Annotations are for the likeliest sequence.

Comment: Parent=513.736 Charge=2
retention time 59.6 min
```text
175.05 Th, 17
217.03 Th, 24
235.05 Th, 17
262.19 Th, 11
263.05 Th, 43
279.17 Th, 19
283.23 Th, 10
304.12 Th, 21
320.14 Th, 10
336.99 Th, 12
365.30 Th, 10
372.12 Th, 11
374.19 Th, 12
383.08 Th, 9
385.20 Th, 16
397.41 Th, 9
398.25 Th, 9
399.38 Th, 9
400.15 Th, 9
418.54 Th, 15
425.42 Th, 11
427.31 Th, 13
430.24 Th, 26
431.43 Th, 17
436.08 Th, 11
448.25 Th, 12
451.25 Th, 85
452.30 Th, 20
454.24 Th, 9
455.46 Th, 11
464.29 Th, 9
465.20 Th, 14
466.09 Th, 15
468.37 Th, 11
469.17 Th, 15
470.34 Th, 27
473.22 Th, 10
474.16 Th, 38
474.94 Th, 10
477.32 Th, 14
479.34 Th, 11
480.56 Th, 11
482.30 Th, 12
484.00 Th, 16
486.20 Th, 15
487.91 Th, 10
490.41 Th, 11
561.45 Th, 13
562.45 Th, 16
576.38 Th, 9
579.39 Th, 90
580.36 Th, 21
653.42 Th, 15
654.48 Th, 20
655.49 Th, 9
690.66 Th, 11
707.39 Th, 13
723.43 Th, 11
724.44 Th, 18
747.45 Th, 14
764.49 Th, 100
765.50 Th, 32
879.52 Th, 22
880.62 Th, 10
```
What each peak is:
  175.05 y1
  304.12 y2
  451.25 y3
  579.39 y4
  707.39 y5
  764.49 y6
  879.52 y7
  263.05 b2
  320.14 b3
  448.25 b4
  576.38 b5
  723.43 b6
  430.24 b4-H2O
  235.05 a2
  452.30 y3 M+1
  580.36 y4 M+1
  765.50 y6 M+1
  880.62 y7 M+1
Sequence: FDGQQFER, 0.99
Chemical formula: C45H63N13O15; Calculated mass: 1025.4567 Da; Bond coverage: 7 of 7; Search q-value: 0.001

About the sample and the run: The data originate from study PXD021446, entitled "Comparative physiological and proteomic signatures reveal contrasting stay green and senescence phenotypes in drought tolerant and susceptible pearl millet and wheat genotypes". Organisms in this study: Triticum aestivum and [Pennisetum] glaucum subsp. monodii. Comparative physiological and proteomic study of drought stress responses in drought-tolerant and susceptible genotypes of pearl millet (843-22B, ICTP8203) and wheat (White Fife, TRI 5630). Roots, leaves and seeds were collected from well-watered control and drought-stressed plants with four biological replicates per condition to define stay-green and senescence proteome signatures. Conditions of this sample: extract: total protein, SDS-PAGE pre-fractionated, in-gel tryptic digest. For digestion, trypsin was used. MS instrument: LTQ Orbitrap Elite | fragmentation: CID. The fragment scans are low resolution (about ±0.5 m/z).